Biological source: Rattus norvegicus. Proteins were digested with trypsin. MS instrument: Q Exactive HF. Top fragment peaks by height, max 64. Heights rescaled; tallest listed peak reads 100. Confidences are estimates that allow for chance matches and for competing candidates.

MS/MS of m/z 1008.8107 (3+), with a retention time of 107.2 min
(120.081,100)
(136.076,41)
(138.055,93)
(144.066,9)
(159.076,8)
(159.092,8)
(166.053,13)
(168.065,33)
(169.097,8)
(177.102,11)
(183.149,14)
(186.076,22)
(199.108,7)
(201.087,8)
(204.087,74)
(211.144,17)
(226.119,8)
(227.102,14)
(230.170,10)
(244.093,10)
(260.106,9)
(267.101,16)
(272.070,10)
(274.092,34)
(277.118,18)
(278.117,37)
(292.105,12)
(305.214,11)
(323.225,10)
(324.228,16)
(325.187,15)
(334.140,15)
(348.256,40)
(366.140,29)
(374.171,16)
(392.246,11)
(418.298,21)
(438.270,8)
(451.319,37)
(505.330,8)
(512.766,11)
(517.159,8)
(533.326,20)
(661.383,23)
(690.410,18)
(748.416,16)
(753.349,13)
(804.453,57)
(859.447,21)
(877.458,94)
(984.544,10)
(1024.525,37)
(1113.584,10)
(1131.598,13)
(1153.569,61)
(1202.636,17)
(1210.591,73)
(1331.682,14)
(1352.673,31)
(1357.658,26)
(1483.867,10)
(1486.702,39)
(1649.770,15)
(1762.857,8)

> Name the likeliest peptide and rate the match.
[+304.2071]-IDQSEFEGFEYINPLLMSAEEC[+57.0215]V
Estimated confidence: 99%

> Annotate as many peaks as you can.
278.117: y(2), 418.298: b(1), 533.326: b(2), 661.383: b(3), 748.416: b(4), 877.458: b(5), 1024.525: b(6), 1153.569: b(7), 1210.591: b(8), 1357.658: b(9), 1486.702: b(10), 1649.770: b(11), 1762.857: b(12), 260.106: y(2)-H2O, 859.447: b(5)-H2O, 505.330: a(2), 159.076: int. SA, 183.149: int. PL-CO, 201.087: int. AE, 211.144: int. PL, 244.093: int. DQ, 277.118: int. EF, 324.228: int. PLL, 325.187: int. INP, 334.140: int. FEG, 438.270: int. INPL, 120.081: Imm-F, 136.076: Imm-Y, 305.214: tag ion

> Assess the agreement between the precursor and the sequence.
-0.1 ppm, based on a calculated m/z of 1008.8108.